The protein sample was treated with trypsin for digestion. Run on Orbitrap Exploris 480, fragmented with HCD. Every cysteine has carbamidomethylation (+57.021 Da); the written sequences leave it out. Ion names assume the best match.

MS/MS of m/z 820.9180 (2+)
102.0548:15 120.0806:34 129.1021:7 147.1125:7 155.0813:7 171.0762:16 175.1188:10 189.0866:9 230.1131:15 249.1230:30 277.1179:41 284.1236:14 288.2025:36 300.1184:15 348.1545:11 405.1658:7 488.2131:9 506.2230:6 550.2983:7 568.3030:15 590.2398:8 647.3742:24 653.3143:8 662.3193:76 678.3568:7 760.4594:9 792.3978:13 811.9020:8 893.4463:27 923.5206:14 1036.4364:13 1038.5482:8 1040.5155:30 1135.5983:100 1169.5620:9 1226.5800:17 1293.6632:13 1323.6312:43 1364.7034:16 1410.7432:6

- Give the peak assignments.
  147.11 = y1 +K | 647.37 = y7 | 760.46 = y8 +I | 923.52 = y9 +Y | 1038.55 = y10 +D | 1135.60 = y11 +P | 568.30 = y11^2 | 1293.66 = y13 +GT | 1364.70 = y14 +A | 277.12 = b2 +FE | 348.15 = b3 +A | 506.22 = b5 +GT | 129.10 = y1-H2O | 488.21 = b5-H2O | 249.12 = a2 | 811.90 = parent-H2O^2 | 230.11 = int AGT | 102.05 = Imm-E | 120.08 = Imm-F

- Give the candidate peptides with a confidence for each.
  1. FEAGTPDYIGTTGLAK | highly likely
Looks chimeric with: TSEPGEFTNQFDIR (2+, m/z 820.87): 175.12 = y1 | 189.09 = b2 | 288.20 = y2 | 550.30 = y4 | 678.36 = y5 | 792.40 = y6 | 893.45 = y7 | 1040.52 = y8 | 1169.56 = y9 | 1226.58 = y10 | 1323.63 = y11